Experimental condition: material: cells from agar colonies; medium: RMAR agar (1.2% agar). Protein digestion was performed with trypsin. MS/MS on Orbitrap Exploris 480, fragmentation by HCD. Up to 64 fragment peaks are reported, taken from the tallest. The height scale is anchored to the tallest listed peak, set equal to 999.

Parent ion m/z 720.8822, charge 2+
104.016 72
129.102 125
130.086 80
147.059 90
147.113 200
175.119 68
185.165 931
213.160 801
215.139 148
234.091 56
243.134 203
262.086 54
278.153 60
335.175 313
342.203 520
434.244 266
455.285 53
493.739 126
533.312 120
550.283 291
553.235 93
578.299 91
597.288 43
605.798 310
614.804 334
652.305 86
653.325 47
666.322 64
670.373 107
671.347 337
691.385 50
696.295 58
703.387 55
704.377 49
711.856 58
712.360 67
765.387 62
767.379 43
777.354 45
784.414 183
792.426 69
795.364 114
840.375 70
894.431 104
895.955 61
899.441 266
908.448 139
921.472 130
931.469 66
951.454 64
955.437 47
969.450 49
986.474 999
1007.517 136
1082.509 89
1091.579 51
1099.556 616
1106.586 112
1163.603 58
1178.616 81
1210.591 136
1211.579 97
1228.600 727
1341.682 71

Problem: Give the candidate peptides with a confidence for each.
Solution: VLELSDNHVVGMK (99%)

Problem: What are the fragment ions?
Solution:
  986.47 y9+
  185.17 a2+
  213.16 b2+
  1228.60 y11+
  1099.56 y10+
  342.20 b3+
  671.35 y12++
  614.80 y11++
  335.18 y3+
  605.80 y11-H2O++
  550.28 y10++
  434.24 y4+
  899.44 y8+
  243.13 internal-LE
  147.11 y1+
  784.41 y7+
  215.14 internal-LE-CO
  908.45 b8+
  1210.59 y11-H2O+
  1007.52 b9+
  493.74 y9++
  129.10 y1-H2O+
  533.31 y5+
  1106.59 b10+
  670.37 y6+
  1211.58 y11-NH3+
  130.09 y1-NH3+
  1341.68 y12+
  712.36 parent-NH3++
  278.15 y2+
  1163.60 b11+
  455.29 b4+
  969.45 y9-NH3+

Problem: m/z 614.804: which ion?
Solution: The identity of the m/z 614.804 peak is y11++: the last 11 residues (ELSDNHVVGMK), charge 2+.

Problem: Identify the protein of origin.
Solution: Multifunctional fusion protein (fabZ, F0RCQ3, Cellulophaga lytica), residues 346 to 358.